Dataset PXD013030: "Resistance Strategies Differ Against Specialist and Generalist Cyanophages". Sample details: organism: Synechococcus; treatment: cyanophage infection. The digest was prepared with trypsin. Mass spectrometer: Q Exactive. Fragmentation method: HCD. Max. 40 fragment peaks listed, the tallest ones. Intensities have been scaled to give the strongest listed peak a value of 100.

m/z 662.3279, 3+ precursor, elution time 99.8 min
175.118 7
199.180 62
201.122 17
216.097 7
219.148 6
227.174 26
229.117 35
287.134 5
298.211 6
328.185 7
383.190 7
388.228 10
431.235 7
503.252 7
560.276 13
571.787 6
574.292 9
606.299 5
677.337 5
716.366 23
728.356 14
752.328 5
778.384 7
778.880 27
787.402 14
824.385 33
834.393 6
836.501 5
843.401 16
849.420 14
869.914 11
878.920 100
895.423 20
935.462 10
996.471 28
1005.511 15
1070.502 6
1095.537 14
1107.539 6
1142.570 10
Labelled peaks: 175.118 -> y1, 219.148 -> a2, 431.235 -> y4, 560.276 -> y5, 716.366 -> y7, 787.402 -> y8, 834.393 -> y17^2, 869.914 -> y18^2, 1070.502 -> b11
Leading candidate: FVASHPMAGTAQAGVEAGQR
Confidence: highly likely
Modified residues: none
Formula: C84H133N27O27S
Share of listed intensity explained: 15%
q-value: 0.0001